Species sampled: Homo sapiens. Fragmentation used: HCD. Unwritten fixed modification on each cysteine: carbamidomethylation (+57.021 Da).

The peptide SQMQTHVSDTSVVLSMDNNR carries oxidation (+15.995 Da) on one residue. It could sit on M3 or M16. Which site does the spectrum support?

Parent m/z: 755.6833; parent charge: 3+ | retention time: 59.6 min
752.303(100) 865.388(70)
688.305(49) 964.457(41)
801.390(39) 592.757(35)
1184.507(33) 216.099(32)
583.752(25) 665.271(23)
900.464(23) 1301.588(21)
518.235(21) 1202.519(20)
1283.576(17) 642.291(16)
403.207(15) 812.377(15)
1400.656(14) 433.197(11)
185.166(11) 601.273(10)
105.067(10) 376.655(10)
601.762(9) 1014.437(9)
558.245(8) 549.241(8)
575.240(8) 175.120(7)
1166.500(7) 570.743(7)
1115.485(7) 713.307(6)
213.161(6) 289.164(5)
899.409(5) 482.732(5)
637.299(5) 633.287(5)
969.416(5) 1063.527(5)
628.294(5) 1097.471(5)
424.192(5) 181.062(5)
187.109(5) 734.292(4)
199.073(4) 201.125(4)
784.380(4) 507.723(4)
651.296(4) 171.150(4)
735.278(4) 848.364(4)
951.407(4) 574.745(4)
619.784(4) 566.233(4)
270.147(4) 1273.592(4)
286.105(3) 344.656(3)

Answer: M16 (SQMQTHVSDTSVVLSM[+15.9949]DNNR). y5 at 665.271, y6 at 752.303 and y8 at 964.457 can be matched with the modification on M16, but not with it on M3.

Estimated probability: 99%
Peaks accounted for:
* 175.120 = y1
* 185.166 = int(VL-CO)
* 187.109 = int(VS)
* 199.073 = b2-NH3
* 201.125 = int(LS)
* 213.161 = int(VL)
* 216.099 = b2
* 289.164 = y2
* 344.656 = y6-CH4SO^2
* 376.655 = y6^2
* 403.207 = y3
* 424.192 = y7-H2O^2
* 433.197 = y7^2
* 482.732 = y8^2
* 507.723 = b9^2
* 518.235 = y4
* 549.241 = b10-H2O^2
* 558.245 = b10^2
* 592.757 = b11-H2O^2
* 601.273 = y5-CH4SO
* 601.762 = b11^2
* 642.291 = b12-H2O^2
* 651.296 = b12^2
* 665.271 = y5
* 688.305 = y6-CH4SO
* 713.307 = b6
* 734.292 = y6-H2O
* 735.278 = y6-NH3
* 752.303 = y6
* 784.380 = a7
* 801.390 = y7-CH4SO
* 812.377 = b7
* 848.364 = y7-NH3
* 865.388 = y7
* 899.409 = b8
* 900.464 = y8-CH4SO
* 964.457 = y8
* 1014.437 = b9
* 1063.527 = y9
* 1097.471 = b10-H2O
* 1115.485 = b10
* 1184.507 = b11-H2O
* 1202.519 = b11
* 1273.592 = a12
* 1283.576 = b12-H2O
* 1301.588 = b12
* 1400.656 = b13